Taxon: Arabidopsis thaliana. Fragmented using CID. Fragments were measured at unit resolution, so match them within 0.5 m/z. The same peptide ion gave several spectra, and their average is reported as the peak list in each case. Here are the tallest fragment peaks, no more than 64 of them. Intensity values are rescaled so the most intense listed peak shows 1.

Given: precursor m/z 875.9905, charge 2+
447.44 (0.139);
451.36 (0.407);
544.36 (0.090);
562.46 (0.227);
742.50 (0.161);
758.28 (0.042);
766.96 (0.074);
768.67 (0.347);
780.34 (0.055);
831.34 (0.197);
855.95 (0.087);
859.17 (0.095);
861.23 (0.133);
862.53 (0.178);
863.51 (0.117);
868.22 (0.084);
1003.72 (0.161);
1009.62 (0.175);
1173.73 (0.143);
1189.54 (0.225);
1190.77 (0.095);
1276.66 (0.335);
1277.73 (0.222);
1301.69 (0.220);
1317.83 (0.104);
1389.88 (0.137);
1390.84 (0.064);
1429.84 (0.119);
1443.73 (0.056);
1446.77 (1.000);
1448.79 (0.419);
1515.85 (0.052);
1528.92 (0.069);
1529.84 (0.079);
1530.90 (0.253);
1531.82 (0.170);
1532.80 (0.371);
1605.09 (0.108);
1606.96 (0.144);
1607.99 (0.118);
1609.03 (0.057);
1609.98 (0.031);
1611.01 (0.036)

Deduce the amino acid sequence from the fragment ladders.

For the precursor at m/z 875.9905 in charge state 2+, the neutral mass is 1749.966 Da.

We read the y series from the C-terminus, starting from water plus a proton (19.018):
y1 451.36: +432.34 = K(+304.21)
y3 742.50: +291.14 = a gap that may be Q + Y (this step gives no order)
y5 1003.72: +261.22 = a gap that may be F + N, or M(+15.99) + N (this step gives no order)
y6 1189.54: +185.82 = W
y7 1276.66: +87.12 = S
y8 1389.88: +113.22 = L/I
Final y -> MH+: 361.09 = G with the terminal +304.21

The b series is read from the N-terminus and starts from a proton (1.007):
b ion 562.46: +561.45 = a gap that may be A + W, or E + Q, or R + T, after taking off the terminal +304.21 (this step gives no order)
b ion 862.53: +300.07 = a gap that may be H + Y, or N + W (this step gives no order)
b ion 1009.62: +147.09 = F
Gap between the last b ion and the whole peptide (MH+, less water): 723.34 = an unassigned stretch

Given the precursor mass, the b ion at 862.53 and the y ion at 1003.72 break bonds that are 114.27 apart: N

These singly charged ions give only part of the sequence: (itraq8)-GLSWNF(291.14 Da)K(itraq8). Any L could be I.

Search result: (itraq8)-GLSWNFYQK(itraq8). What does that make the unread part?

YQ weighs 291.122, for the gap of 291.14.
Whole peptide: calculated 1749.966 Da, measured 1749.966.

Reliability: confident
Ion assignments:
ion	m/z
a2	447.44
y1	451.36
b3-H2O	544.36
b3	562.46
y3	742.50
b5	862.53
b5 M+1	863.51
y5	1003.72
b6	1009.62
y6	1189.54
y7	1276.66
y7 M+1	1277.73
y8	1389.88
y8 M+1	1390.84